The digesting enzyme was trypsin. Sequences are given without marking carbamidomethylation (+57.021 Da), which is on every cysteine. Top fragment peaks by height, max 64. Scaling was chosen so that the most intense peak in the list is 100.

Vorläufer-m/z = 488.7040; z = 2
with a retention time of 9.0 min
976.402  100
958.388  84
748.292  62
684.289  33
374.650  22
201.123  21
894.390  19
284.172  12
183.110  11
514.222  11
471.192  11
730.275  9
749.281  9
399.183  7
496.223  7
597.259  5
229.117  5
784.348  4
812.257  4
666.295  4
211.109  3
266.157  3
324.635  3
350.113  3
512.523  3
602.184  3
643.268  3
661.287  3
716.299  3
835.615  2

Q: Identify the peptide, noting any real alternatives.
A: EVSM[Oxidation]DDHK, 99%

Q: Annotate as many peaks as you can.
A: 201.123 a2 | 211.109 b2-H2O | 229.117 b2 | 266.157 y2-H2O | 284.172 y2 | 374.650 y6^2+ | 399.183 b4-CH4SO | 514.222 y4 | 597.259 y5-CH4SO | 684.289 y6-CH4SO | 730.275 y6-H2O | 748.292 y6 | 976.402 precursor

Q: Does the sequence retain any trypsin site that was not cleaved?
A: None were missed.

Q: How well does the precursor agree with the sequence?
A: The computed m/z is 488.7057; the error is therefore -3.4 ppm.